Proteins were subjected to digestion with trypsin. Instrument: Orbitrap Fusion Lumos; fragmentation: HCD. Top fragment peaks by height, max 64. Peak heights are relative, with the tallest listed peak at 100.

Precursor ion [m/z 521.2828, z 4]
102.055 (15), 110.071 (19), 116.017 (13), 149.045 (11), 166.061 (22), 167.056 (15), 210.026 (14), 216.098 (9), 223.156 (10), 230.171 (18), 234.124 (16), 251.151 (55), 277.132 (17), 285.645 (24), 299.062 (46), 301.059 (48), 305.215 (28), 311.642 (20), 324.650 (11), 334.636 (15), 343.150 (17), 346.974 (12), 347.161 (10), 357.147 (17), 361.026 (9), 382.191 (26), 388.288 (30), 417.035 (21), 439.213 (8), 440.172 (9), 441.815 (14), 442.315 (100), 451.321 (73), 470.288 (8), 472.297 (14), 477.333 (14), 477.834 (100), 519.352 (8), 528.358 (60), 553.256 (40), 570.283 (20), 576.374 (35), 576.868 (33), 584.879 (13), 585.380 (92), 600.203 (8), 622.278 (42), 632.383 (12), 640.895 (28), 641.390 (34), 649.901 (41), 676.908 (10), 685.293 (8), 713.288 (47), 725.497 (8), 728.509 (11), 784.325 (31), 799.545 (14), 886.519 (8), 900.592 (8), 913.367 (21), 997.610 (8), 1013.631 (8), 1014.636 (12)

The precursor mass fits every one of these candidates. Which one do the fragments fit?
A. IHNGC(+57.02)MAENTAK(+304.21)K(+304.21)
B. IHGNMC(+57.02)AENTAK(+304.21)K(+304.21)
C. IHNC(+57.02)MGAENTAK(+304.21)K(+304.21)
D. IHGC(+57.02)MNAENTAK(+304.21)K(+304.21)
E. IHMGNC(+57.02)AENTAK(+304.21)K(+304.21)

Select E (IHMGNC(+57.02)AENTAK(+304.21)K(+304.21)). b and y ions matched in the spectrum: 11 for A, 13 for B, 11 for C, 11 for D and 15 for E.

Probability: 99%
Peaks accounted for: 102.055 immonium E, 110.071 immonium H, 216.098 internal NT, 223.156 a2+, 251.151 b2+, 277.132 b5++, 305.215 intact tag, 357.147 b6++, 382.191 b3+, 439.213 b4+, 440.172 internal HMGN, 442.315 y2++, 451.321 y1+, 477.834 y3++, 519.352 y4-H2O++, 528.358 y4++, 553.256 b5+, 576.374 y5-H2O++, 576.868 y5-NH3++, 585.380 y5++, 640.895 y6-H2O++, 641.390 y6-NH3++, 649.901 y6++, 676.908 y7-NH3++, 685.293 a6+, 713.288 b6+, 784.325 b7+, 913.367 b8+